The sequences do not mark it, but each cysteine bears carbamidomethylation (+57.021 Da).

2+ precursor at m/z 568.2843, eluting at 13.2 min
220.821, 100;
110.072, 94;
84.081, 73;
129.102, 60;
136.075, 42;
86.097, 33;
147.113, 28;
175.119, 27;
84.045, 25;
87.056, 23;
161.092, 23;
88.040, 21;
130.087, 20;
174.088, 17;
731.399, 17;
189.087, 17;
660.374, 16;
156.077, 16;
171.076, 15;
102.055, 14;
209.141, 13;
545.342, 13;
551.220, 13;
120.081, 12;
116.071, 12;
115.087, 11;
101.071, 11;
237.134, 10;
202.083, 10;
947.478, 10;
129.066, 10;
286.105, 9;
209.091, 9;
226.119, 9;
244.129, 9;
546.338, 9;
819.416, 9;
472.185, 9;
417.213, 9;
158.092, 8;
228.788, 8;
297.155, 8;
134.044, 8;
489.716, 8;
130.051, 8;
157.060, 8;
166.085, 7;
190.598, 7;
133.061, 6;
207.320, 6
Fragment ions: 84.045 [immonium E-H2O] | 84.081 [immonium K-NH3] | 86.097 [immonium L/I] | 88.040 [immonium D] | 102.055 [immonium E] | 158.092 [y1-NH3+] | 161.092 [a2+] | 171.076 [b2-H2O+] | 175.119 [y1+] | 189.087 [b2+] | 286.105 [b3-H2O+] | 545.342 [y4+] | 660.374 [y5+] | 731.399 [y6+] | 947.478 [y8+]
Hits: {"TSDTADELKR": "99%"}
Mods: none
Formula: C45H78N14O20
Calculated mass: 1134.5517 Da
Precursor mass error: +2.1 ppm
Share of listed intensity explained: 33%
Protein: phosphoinositide 5-phosphatase (PF3D7_0705500, Q8IC15)
Protein's organism: Plasmodium falciparum
Measured neutral mass: 1134.554 Da
Order not shown by the fragments: T1-S2, D3-T4, E7-K9

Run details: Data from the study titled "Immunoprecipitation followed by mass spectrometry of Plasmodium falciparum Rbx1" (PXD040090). Species sampled: Plasmodium falciparum 3D7. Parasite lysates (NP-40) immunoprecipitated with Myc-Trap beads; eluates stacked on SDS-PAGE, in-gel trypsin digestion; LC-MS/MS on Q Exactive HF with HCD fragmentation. Sample details: genotype: episomal PfRbx1-myc expression; treatment: Myc-Trap immunoprecipitation; extract: anti-Myc immunoprecipitate eluate. Proteins were subjected to digestion with trypsin. Tandem mass spectra were obtained on Q Exactive HF by means of HCD fragmentation.